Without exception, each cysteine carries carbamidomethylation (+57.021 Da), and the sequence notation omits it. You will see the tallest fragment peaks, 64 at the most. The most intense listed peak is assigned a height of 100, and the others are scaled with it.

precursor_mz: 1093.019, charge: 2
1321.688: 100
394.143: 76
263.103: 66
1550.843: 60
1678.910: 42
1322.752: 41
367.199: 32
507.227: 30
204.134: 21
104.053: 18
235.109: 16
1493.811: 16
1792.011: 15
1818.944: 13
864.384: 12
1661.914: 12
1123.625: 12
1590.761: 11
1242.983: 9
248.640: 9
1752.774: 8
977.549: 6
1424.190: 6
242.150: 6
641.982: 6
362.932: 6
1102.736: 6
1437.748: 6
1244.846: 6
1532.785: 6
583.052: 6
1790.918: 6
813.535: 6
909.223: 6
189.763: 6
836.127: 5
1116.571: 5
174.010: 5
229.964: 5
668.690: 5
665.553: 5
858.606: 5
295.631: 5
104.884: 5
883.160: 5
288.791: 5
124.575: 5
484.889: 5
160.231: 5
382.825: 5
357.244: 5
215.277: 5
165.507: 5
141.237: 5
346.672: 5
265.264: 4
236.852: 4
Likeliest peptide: DFMIQGGDPTGTGRGGASIYGK (high, 90%)
Mods: none
Elemental formula: C93H145N27O32S
Monoisotopic mass: 2184.0270 Da
Explained intensity: 45%
Protein match: Peptidyl-prolyl cis-trans isomerase-like 1 (PPIL1, Q9Y3C6)
Protein's organism: Homo sapiens
Neutral mass: 2184.023 Da
Order not shown by the fragments: D1-F2, Q5-D8, P9-I19, G21-K22
Matched peaks: 104.053 imm. M, 204.134 y2, 235.109 a2, 242.150 int. IQ, 263.103 b2, 367.199 y3, 394.143 b3, 507.227 b4, 1321.688 y14

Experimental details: The sample derives from Homo sapiens. Protease: trypsin. MS2 fragmentation method: HCD.